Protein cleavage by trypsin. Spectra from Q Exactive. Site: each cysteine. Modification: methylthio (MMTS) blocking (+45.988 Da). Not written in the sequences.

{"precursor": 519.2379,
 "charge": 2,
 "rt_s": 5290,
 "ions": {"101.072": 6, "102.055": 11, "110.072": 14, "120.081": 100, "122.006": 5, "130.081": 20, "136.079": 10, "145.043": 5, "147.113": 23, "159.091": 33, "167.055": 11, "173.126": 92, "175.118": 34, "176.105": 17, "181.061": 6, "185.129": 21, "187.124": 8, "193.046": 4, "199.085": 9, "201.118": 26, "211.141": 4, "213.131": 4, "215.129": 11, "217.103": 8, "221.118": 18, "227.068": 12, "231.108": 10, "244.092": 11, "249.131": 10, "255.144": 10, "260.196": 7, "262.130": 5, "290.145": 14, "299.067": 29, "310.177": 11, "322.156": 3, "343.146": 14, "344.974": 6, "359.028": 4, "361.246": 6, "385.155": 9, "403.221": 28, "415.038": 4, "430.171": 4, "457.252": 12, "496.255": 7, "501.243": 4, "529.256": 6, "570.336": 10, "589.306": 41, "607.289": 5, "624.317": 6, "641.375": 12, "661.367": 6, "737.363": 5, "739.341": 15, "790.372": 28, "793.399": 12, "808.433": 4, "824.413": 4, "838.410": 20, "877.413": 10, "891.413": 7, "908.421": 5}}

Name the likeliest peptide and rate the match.
#1 EDGFWIDR 99%

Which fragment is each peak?
102.055 → a1
120.081 → imm(F)
159.091 → imm(W)
175.118 → y1
227.068 → b2-H2O
290.145 → y2
589.306 → y4
793.399 → y6
908.421 → y7

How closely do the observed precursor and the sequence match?
The m/z calculates to 519.2380, so the error is -0.2 ppm.

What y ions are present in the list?
y1, y2, y4, y6 and y7.